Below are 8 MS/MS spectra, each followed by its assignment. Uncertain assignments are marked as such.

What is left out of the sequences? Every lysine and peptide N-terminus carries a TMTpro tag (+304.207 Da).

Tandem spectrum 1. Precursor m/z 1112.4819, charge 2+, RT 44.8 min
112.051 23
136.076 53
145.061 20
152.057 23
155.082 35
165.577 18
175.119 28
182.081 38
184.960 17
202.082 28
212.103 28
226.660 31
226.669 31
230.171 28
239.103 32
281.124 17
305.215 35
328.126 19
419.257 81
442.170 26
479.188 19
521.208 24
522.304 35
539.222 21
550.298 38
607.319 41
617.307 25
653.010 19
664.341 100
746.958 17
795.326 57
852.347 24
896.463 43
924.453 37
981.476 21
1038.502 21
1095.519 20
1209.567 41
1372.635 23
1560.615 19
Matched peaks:
y1 182.081
y2 239.103
y10 795.326
y11 852.347
b1 419.257
b2 550.298
b3 607.319
b4 664.341
b6 924.453
b7 981.476
b8 1038.502
b9 1095.519
b10 1209.567
b11 1372.635
y6-18 479.188
a2 522.304
a6 896.463
int(GS) 145.061
int(GP) 155.082
int(GGS) 202.082
int(GGP) 212.103
imm. Y 136.076
intact tag 305.215
Top hit: NMGGPYGGGNYGPGGSGGSGGY
Posterior probability: 99%
Formula: C88[13C]7H135N25[15N]2O33S; Calculated monoisotopic mass: 2222.9612 Da; Error: -5.4 ppm; Share of listed intensity explained: 69%; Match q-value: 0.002; Protein: Heterogeneous nuclear ribonucleoproteins A2/B1 (HNRNPA2B1, P22626); Order taken from the database: P5-Y6, P13-G20

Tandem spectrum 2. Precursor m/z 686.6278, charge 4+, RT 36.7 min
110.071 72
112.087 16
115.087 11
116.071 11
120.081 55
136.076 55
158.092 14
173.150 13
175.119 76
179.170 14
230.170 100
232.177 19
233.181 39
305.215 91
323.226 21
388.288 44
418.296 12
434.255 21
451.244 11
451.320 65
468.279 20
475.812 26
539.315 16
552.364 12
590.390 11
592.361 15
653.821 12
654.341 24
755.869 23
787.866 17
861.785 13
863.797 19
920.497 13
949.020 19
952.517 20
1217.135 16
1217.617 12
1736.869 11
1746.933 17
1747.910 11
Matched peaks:
y1 451.320
y5^2 475.812
y9^3 592.361
b1 468.279
b2 539.315
b3 654.341
y2-17 590.390
imm. R-17 112.087
imm. Y 136.076
intact tag 305.215
Top hit: YAN[Deamidated]NSNYKNDVMIRK
Posterior probability: 75%

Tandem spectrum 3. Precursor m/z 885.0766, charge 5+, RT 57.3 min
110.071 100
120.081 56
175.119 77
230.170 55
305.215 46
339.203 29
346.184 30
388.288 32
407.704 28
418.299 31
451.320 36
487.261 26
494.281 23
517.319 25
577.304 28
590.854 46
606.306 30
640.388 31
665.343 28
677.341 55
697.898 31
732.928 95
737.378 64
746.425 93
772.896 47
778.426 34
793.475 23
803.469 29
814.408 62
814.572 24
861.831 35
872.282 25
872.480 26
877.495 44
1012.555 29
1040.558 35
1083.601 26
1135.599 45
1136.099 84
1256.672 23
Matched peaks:
y1 175.119
y13^2 697.898
y14^2 746.425
b6^2 494.281
b10^2 737.378
b11^2 772.896
imm. F 120.081
intact tag 305.215
Top hit: NRPLSDEELDAM[Oxidation]FPEGYKVLPPPAGYVPIRTPAR at M+1
Posterior probability: 60%

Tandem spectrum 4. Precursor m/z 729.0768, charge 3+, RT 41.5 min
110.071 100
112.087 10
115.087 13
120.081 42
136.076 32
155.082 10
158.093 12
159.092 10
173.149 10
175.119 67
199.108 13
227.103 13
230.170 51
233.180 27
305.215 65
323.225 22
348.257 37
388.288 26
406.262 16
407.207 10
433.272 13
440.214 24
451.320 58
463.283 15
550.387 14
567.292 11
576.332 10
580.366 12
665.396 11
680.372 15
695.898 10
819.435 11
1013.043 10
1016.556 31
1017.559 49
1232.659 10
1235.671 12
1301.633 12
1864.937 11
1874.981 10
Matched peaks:
y1 451.320
y2 580.366
b1 406.262
imm. R-17 112.087
intact tag 305.215
Top hit: TIAMDGTEGLVRGQ[Deamidated]K
Posterior probability: 35%
Also possible: TIAMDGTEGLVRGQK at M+1 [15%]

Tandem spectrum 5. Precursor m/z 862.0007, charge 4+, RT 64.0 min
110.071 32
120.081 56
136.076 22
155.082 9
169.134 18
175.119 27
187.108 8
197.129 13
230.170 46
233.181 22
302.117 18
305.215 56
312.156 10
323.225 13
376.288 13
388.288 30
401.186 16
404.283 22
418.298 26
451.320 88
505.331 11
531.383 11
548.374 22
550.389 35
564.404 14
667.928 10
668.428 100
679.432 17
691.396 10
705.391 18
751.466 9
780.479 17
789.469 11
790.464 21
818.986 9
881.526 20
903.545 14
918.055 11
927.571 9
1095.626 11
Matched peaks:
y1 451.320
y2 550.389
y3 679.432
y4 780.479
y5 881.526
y7 1095.626
b1 404.283
b4 691.396
b5 790.464
b6 903.545
b7^2 668.428
b10^2 818.986
b12^2 918.055
a1 376.288
a2 505.331
int(PG) 155.082
int(PV-28) 169.134
int(PV) 197.129
int(PGM[Oxidation]) 302.117
int(PVN[Deamidated]) 312.156
int(PGM[Oxidation]V) 401.186
imm. F 120.081
intact tag 305.215
Top hit: VETGVLKPGM[Oxidation]VVTFAPVN[Deamidated]VTTEVK
Posterior probability: 85%
Also possible: VETGVLKPGM[Oxidation]VVTFAPVNVTTEVK at M+1 [5%]
Formula: C138[13C]21H265N29[15N]6O45S; Calculated monoisotopic mass: 3443.9771 Da; Error: -1.0 ppm; Share of listed intensity explained: 64%; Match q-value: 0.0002; Order taken from the database: E2-G4, P8-M10, T13-V17, N18-V19

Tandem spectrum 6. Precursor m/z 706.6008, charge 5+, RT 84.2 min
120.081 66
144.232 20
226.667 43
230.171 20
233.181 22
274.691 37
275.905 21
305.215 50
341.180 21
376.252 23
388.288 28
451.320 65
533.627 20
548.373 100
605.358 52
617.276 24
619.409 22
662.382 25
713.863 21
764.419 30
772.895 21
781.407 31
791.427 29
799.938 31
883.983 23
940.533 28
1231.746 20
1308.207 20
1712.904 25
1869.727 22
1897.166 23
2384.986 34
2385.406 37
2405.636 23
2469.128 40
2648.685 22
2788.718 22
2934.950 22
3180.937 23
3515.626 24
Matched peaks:
y1 451.320
y2 548.373
y2^2 274.691
y3 619.409
b1 376.252
b4 781.407
b8^2 764.419
b9^2 799.938
b11^2 883.983
b12^2 940.533
b9-17^2 791.427
imm. F 120.081
intact tag 305.215
Top hit: AFEEAEKNAPAIIFIDELDAIAPK at M+1
Posterior probability: 90%
Formula: C144[13C]21H262N30[15N]6O47; Calculated monoisotopic mass: 3526.9745 Da; Share of listed intensity explained: 43%; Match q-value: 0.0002; Protein: Transitional endoplasmic reticulum ATPase (VCP, P55072); Order taken from the database: F2-E4, A5-N8, P10-A11, I13-I21

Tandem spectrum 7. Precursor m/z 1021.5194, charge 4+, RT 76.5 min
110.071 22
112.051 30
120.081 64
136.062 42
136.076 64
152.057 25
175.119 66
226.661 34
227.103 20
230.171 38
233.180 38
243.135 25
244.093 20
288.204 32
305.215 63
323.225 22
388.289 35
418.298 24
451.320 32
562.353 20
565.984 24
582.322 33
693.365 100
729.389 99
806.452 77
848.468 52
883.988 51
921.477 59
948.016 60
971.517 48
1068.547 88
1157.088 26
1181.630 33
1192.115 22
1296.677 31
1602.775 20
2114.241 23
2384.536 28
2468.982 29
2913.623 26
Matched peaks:
y1 175.119
y2 288.204
y6 693.365
y7 806.452
y8 921.477
y9 1068.547
y10 1181.630
b3 582.322
b4 729.389
b6 971.517
b9^2 848.468
b10^2 883.988
b11^2 948.016
b16^2 1192.115
int(IE) 243.135
int(QD) 244.093
int(EK) 562.353
imm. F 120.081
imm. Y 136.076
intact tag 305.215
Top hit: GYGFIEYEKAQSSQDAVSSMNLFDLGGQYLR at M+1
Posterior probability: 65%
Also possible: GYGFIEYEKAQSSQDAVSSMN[Deamidated]LFDLGGQYLR [25%]
Protein: Poly(U)-binding-splicing factor PUF60 (PUF60, Q9UHX1)

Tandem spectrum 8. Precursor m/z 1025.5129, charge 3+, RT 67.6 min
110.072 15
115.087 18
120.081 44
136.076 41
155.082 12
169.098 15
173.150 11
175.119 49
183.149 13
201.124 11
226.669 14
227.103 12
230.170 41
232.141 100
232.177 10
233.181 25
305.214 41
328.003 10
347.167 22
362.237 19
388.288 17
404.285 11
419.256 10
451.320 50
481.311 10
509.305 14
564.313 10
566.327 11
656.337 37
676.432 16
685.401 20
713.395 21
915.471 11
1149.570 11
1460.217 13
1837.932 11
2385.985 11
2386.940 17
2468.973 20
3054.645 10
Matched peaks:
y1 175.119
y2 232.141
y3 347.167
y14 1837.932
b1 362.237
b2 509.305
b3 566.327
b4 713.395
b6 915.471
b8 1149.570
a2 481.311
a4 685.401
int(ATKA) 676.432
imm. F 120.081
intact tag 305.214
Top hit: GFGFVCFSSPEEATKAVTEMN[Deamidated]GR at M+1
Posterior probability: 90%
Formula: C123[13C]14H211N29[15N]4O42S2; Calculated monoisotopic mass: 3072.5182 Da; Share of listed intensity explained: 47%; Order taken from the database: V5-C6, F7-S8, P10-M20

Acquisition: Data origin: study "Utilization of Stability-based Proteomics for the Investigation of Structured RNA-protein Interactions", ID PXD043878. organism=Homo sapiens. Protein cleavage by trypsin. The fragmentation method was HCD, and the measurements were made on Orbitrap Exploris 480.